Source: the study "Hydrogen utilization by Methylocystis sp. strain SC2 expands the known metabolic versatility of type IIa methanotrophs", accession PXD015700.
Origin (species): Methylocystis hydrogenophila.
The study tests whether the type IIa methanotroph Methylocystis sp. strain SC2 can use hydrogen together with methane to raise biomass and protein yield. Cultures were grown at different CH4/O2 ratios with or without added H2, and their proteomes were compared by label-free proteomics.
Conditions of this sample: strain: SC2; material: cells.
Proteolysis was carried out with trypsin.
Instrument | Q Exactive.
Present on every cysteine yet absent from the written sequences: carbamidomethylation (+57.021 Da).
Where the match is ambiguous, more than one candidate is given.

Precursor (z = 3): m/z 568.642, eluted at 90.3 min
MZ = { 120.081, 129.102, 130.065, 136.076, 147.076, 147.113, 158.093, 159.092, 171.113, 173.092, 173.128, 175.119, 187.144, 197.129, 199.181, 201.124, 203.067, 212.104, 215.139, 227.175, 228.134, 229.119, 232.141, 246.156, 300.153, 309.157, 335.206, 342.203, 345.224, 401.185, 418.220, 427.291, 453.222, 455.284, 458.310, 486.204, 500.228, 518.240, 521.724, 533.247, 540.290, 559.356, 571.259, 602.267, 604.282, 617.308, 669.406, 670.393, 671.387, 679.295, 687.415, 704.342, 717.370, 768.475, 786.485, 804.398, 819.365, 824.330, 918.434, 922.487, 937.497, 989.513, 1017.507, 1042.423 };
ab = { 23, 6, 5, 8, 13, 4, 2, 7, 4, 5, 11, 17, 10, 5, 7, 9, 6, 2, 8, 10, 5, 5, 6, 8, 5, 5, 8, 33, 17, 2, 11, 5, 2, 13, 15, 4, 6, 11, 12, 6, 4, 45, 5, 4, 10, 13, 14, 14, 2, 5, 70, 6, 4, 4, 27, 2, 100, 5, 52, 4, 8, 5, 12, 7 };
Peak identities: 158.093 is y1-NH3, 171.113 is VA internal, 173.128 is TV-CO internal, 175.119 is y1, 187.144 is TL-CO internal, 197.129 is TL-H2O internal, 201.124 is TV internal, 203.067 is SD internal, 215.139 is TL internal, 228.134 is VQ internal, 246.156 is y2, 300.153 is b5-H2O++, 309.157 is b5++, 335.206 is y6-H2O++, 345.224 is y3, 401.185 is b7-H2O++, 458.310 is y4, 500.228 is b4-H2O, 518.240 is b4, 559.356 is y5, 617.308 is b5, 669.406 is y6-H2O, 670.393 is y6-NH3, 687.415 is y6, 704.342 is b6, 768.475 is y7-H2O, 786.485 is y7, 819.365 is b7, 918.434 is b8, 989.513 is a9, 1017.507 is b9
First choice: REMTVSDVVQTLVAR (near certain, 99%)
Theoretical neutral mass: 1702.9036 Da
Matched intensity: 67%
Bonds covered: 11 of 14
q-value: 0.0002